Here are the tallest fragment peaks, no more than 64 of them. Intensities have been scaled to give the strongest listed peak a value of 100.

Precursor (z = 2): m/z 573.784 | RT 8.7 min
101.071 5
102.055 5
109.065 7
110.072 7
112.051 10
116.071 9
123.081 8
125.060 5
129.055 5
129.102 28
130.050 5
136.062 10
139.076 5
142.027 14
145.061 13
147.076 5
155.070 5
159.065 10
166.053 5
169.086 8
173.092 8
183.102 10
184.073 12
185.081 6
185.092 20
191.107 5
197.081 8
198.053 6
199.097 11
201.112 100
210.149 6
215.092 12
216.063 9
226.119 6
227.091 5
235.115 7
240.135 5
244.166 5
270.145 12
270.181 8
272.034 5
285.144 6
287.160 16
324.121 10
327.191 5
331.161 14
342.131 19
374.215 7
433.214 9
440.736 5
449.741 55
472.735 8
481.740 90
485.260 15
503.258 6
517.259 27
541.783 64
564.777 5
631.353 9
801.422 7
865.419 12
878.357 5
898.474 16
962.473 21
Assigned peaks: 374.22 -> y3; 503.26 -> y4; 631.35 -> y5; 865.42 -> y7; 433.21 -> y7++; 962.47 -> y8; 481.74 -> y8++; 517.26 -> y9++; 185.09 -> b2; 801.42 -> y7-CH4SO; 898.47 -> y8-CH4SO; 449.74 -> y8-CH4SO++; 472.74 -> y8-H2O++; 485.26 -> y9-CH4SO++; 541.78 -> precursor-CH4SO++; 564.78 -> precursor-H2O++; 101.07 -> immonium Q; 102.06 -> immonium E
Top hit: [Acetyl]-AAPSM[Oxidation]KERQA - 99%
Explained intensity: 44% | Bonds covered: 6 of 9 | Measured neutral mass: 1145.553 Da

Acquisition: Material from Mus musculus was analysed. Experimental condition: material: brain; strain: C57BL/KS; genotype: Lepr db/+; health: lean control; time: age 15 weeks. Prep note: protease digestion skipped. Fragmentation technique: HCD.